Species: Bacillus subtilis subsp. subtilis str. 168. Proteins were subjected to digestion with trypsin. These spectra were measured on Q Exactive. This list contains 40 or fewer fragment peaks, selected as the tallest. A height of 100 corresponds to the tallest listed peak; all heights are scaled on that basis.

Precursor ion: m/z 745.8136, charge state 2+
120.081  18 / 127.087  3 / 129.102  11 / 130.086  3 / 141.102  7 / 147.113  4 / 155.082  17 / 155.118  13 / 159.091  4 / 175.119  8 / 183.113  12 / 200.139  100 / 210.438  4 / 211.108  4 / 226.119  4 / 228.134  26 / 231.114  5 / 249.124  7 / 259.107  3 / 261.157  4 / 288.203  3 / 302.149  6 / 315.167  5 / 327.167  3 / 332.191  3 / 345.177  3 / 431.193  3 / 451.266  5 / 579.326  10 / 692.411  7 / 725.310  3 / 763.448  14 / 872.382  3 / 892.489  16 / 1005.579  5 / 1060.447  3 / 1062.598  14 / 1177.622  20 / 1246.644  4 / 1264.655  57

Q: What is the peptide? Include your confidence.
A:
- PGFEGMFYDDANK, probability 99%

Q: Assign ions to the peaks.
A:
- imm(F), 120.081
- a2, 127.087
- y1-H2O, 129.102
- y1-NH3, 130.086
- y1, 147.113
- b2, 155.082
- y2, 261.157
- b3, 302.149
- y3-NH3, 315.167
- y3, 332.191
- b4, 431.193
- y6, 725.310
- y7, 872.382
- y9, 1060.447

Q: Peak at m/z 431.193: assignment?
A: That peak, m/z 431.193, is b4: the first 4 residues (PGFE), charge 1+.

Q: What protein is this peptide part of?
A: Isoleucine--tRNA ligase (ileS, Q45477), residues 359 to 371.

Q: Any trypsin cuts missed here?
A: There are none.